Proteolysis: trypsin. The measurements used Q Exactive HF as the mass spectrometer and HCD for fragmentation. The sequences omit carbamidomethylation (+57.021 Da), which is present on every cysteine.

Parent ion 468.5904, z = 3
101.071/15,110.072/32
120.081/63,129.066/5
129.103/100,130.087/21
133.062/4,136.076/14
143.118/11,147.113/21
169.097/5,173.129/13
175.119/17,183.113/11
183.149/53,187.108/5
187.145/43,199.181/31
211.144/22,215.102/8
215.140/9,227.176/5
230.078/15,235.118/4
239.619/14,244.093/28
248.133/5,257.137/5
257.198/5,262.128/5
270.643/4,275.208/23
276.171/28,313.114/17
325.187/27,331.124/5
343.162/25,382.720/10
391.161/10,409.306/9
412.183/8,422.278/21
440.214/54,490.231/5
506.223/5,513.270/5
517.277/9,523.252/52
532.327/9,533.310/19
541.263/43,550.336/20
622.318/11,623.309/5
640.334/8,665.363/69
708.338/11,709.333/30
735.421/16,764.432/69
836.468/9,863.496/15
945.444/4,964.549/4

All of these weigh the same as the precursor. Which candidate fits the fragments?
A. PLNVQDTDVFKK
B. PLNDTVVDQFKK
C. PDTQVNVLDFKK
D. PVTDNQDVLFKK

Answer: B

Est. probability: 99%
Peak identities: 101.071 -> Q immonium; 120.081 -> F immonium; 129.103 -> y1-H2O; 130.087 -> y1-NH3; 147.113 -> y1; 183.149 -> a2; 187.108 -> internal VD-CO; 211.144 -> b2; 215.102 -> internal VD; 230.078 -> internal ND; 244.093 -> internal DQ; 257.198 -> y2-H2O; 275.208 -> y2; 276.171 -> internal FK; 313.114 -> internal NDT-H2O; 325.187 -> b3; 331.124 -> internal NDT; 343.162 -> internal LND; 382.720 -> y6 2+; 391.161 -> internal DQF; 422.278 -> y3; 440.214 -> b4; 490.231 -> internal VDQF; 513.270 -> a5; 523.252 -> b5-H2O; 532.327 -> y4-H2O; 533.310 -> y4-NH3; 541.263 -> b5; 550.336 -> y4; 622.318 -> b6-H2O; 623.309 -> b6-NH3; 640.334 -> b6; 665.363 -> y5; 764.432 -> y6; 863.496 -> y7; 964.549 -> y8